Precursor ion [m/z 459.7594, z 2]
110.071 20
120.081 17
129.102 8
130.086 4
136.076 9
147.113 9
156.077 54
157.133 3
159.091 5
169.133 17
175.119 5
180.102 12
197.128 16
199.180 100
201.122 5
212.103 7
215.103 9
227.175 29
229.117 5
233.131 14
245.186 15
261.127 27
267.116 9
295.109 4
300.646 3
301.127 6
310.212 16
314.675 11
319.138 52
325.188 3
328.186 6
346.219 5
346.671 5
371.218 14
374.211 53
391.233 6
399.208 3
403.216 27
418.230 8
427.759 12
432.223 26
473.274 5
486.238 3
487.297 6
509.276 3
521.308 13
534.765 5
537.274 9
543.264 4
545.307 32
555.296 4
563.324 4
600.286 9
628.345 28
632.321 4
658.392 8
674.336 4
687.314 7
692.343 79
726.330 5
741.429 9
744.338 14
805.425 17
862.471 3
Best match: IIM(+15.99)ILYH
How sure: confident, 99%
Modified residues: oxidation on M3 | Calculated monoisotopic mass: 917.5045 Da | Mass error: -0.2 ppm | Matched intensity: 71% | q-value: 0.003 | Termini: one end was not made by the enzyme
Peak annotations:
110.071 20 immonium H
120.081 17 ?
129.102 8 ?
130.086 4 ?
136.076 9 immonium Y
147.113 9 ?
156.077 54 y(1)
157.133 3 ?
159.091 5 ?
169.133 17 ?
175.119 5 ?
180.102 12 ?
197.128 16 ?
199.180 100 a(2)
201.122 5 ?
212.103 7 ?
215.103 9 ?
227.175 29 b(2)
229.117 5 ?
233.131 14 internal-IM(+15.99)-CO
245.186 15 ?
261.127 27 internal-IM(+15.99)
267.116 9 ?
295.109 4 ?
300.646 3 ?
301.127 6 y(2)-H2O
310.212 16 b(3)-CH4SO
314.675 11 y(5)-CH4SO(2+)
319.138 52 y(2)
325.188 3 ?
328.186 6 ?
346.219 5 a(3)
346.671 5 y(5)(2+)
371.218 14 y(6)-CH4SO(2+)
374.211 53 b(3)
391.233 6 ?
399.208 3 ?
403.216 27 y(6)(2+)
418.230 8 ?
427.759 12 precursor-CH4SO(2+)
432.223 26 y(3)
473.274 5 ?
486.238 3 ?
487.297 6 b(4)
509.276 3 ?
521.308 13 ?
534.765 5 ?
537.274 9 internal-M(+15.99)ILY
543.264 4 ?
545.307 32 y(4)
555.296 4 ?
563.324 4 ?
600.286 9 ?
628.345 28 y(5)-CH4SO
632.321 4 ?
658.392 8 ?
674.336 4 ?
687.314 7 ?
692.343 79 y(5)
726.330 5 ?
741.429 9 y(6)-CH4SO
744.338 14 ?
805.425 17 y(6)
862.471 3 ?

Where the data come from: The sample: run type: standard; material: synthetic tryptic peptide pool. Which instrument and fragmentation? Orbitrap Fusion ETD and HCD. No biological sample was used; the peptides were synthesised.